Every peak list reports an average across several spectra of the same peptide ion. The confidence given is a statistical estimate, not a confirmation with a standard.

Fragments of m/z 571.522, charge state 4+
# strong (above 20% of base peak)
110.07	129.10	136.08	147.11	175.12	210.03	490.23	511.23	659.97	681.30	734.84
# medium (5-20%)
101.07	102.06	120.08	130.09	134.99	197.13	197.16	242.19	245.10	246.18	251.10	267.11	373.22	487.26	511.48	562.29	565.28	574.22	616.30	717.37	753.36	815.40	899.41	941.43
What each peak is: 175.12 [y1 +R], 373.22 [y3 +PT], 487.26 [y4 +N], 616.30 [y5 +E], 753.36 [y6 +H], 734.84 [y12²⁺], 490.23 [y12³⁺], 899.41 [y15²⁺ +VDD], 681.30 [y17³⁺ +PM[Oxidation]], 511.23 [y17⁴⁺], 242.19 [b2 +KL], 815.40 [b7], 574.22 [int. PM[Oxidation]VDD], 102.06 [immonium E], 110.07 [immonium H], 511.48 [y17⁴⁺ 13C]
Suggested sequence: KLPM[Oxidation]VDDLRDESDHENPTR (90%)
Mods: oxidation on M4; Molecular formula: C93H151N29O36S; Calculated mass: 2282.0597 Da; Share of listed intensity explained: 47%; Cleavages seen: 8 of 18; Protein: DNA topoisomerase 4 subunit A (parC, P0AFI2); Organism: Escherichia coli; Residues whose order the peaks leave open: K1-L2, P3-M4, V5-D7, L8-D13, P17-T18

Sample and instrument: The sample was prepared from Escherichia coli. Fragmentation technique: HCD.